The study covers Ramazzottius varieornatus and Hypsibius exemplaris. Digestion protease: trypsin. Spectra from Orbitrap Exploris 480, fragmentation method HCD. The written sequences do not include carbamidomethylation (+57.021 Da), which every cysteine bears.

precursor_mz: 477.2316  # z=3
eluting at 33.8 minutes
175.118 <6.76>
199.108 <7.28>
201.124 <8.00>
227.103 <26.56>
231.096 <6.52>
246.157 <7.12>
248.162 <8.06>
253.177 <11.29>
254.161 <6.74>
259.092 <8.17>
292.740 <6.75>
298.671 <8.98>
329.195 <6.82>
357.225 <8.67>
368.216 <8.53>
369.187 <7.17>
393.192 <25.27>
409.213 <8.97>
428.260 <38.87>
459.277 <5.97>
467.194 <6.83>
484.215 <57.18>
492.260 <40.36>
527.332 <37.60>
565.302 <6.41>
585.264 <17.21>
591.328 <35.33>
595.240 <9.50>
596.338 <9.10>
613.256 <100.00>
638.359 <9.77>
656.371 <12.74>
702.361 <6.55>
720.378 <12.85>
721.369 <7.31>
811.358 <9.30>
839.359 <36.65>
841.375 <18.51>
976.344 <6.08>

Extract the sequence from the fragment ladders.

A precursor at m/z 477.2316 with charge 3+ means a neutral mass of 1428.673 Da.

y ions read from the C-terminal end; the starting point is water plus a proton (19.018):
y1 175.118: +156.100 = R
y2 246.157: +71.039 = A
y3 393.192: +147.035 = M(+15.99)
y4 492.260: +99.068 = V
y5 591.328: +99.068 = V
y6 720.378: +129.050 = E
Remainder from the last y ion to MH+: 709.30 = a stretch of undetermined residues

b ladder from the N-terminus, baseline proton = 1.007:
b2 254.161: +253.154 = a gap consistent with P + R
b3 369.187: +115.026 = D
b4 484.215: +115.028 = D
b5 613.256: +129.041 = E
b7 839.359: +226.103 = a gap consistent with E + P

The complement of y 720.378 lies 97.05 from b 613.256: P

These singly charged ions give only part of the sequence: (253.154 Da)DDEPEVVM[+15.9949]AR.

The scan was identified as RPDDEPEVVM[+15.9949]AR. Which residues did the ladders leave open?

253.154 = RP (calculated 253.154)
Calculated mass 1428.667 Da; observed 1428.673 Da.

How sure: 99%
Interpreted peaks: 175.118 y1; 199.108 int. EP-CO; 227.103 int. EP; 246.157 y2; 254.161 b2; 329.195 y3-CH4SO; 369.187 b3; 393.192 y3; 409.213 y7++; 428.260 y4-CH4SO; 467.194 b4-NH3; 484.215 b4; 492.260 y4; 527.332 y5-CH4SO; 585.264 a5; 591.328 y5; 595.240 b5-H2O; 613.256 b5; 656.371 y6-CH4SO; 702.361 y6-H2O; 720.378 y6; 811.358 a7; 839.359 b7